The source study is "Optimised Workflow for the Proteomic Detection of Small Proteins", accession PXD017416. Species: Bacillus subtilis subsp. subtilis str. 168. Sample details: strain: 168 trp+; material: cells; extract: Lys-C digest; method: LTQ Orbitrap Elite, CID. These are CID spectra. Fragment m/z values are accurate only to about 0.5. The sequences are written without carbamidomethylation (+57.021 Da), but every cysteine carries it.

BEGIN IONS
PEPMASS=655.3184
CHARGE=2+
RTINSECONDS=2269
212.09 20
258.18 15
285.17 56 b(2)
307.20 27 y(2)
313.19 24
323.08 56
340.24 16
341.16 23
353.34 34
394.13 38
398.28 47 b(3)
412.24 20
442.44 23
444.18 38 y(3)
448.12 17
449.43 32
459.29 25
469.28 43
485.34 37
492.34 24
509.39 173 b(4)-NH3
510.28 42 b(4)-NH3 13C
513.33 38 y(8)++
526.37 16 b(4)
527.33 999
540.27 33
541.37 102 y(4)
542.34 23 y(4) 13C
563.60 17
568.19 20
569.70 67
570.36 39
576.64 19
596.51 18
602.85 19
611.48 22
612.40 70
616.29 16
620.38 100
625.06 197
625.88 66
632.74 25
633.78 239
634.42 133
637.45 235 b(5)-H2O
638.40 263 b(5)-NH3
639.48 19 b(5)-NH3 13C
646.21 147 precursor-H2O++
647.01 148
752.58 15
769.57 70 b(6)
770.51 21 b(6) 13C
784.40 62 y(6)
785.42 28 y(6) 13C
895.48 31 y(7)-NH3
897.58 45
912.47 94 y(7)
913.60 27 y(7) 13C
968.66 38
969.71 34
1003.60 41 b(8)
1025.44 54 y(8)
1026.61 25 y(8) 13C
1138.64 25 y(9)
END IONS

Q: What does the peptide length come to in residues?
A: It has 10 residues.

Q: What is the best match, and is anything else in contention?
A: [Carbamyl]-QILQENPHCK
Confidence: 0.90

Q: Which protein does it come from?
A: Transcriptional regulatory protein ComA (comA, P14204), residues 70 to 79.

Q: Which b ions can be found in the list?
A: b2, b3, b4, b6 and b8.

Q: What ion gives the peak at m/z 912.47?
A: The signal at m/z 912.47 corresponds to y(7), namely the last 7 residues (QENPHCK), charge 1+.